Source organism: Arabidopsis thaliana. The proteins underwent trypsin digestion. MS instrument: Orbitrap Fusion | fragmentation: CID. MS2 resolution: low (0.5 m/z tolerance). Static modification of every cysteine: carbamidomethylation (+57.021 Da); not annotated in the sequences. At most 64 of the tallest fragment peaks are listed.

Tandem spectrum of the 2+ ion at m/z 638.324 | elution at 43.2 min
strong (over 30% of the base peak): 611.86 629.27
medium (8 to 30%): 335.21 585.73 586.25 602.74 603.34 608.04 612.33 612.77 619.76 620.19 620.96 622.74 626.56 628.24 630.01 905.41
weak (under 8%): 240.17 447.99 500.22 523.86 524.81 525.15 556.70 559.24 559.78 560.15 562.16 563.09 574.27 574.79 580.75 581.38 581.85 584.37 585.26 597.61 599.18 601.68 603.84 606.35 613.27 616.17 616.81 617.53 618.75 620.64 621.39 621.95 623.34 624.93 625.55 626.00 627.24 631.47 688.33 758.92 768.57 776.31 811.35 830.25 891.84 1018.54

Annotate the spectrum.
240.17 (b3-H2O), 335.21 (y2), 500.22 (b5), 602.74 (y10 2+), 629.27 (precursor-H2O 2+), 776.31 (y6), 811.35 (b8-NH3), 905.41 (y7), 1018.54 (y8)

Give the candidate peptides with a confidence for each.
ASVIEDNVICR
Confidence in the match: secure, 99%